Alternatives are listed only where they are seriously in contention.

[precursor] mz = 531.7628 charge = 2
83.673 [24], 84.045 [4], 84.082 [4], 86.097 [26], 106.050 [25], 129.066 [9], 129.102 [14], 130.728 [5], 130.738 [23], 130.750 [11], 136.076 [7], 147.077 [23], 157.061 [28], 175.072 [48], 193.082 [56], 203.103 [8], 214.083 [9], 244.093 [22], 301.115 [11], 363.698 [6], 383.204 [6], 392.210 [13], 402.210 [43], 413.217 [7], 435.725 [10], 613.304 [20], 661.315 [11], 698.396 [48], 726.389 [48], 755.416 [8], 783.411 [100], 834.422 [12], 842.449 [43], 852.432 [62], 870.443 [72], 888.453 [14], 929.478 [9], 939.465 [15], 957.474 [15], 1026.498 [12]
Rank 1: SSARPGGLGSSS - 0.99
Modifications: none; Chemical formula: C41H71N15O18; Calculated monoisotopic mass: 1061.5102 Da; Mass error: +0.8 ppm; Intensity explained: 80%; Bonds covered: 7 of 11; Neutral mass: 1061.511 Da
Marked peaks: 86.097 = imm(L/I), 106.050 = y(1), 147.077 = a(2), 157.061 = b(2)-18, 175.072 = b(2), 193.082 = y(2), 363.698 = b(8)^2, 383.204 = b(9)-18^2, 392.210 = b(9)^2, 402.210 = b(4), 435.725 = b(10)^2, 613.304 = b(7), 661.315 = y(8), 698.396 = a(8), 726.389 = b(8), 755.416 = a(9), 783.411 = b(9), 842.449 = a(10), 852.432 = b(10)-18, 870.443 = b(10), 888.453 = y(10), 929.478 = a(11), 939.465 = b(11)-18, 957.474 = b(11)

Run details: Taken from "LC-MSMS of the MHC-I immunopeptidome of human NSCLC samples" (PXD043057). The analysed material came from Homo sapiens. Protease: none. MS instrument: orbitrap.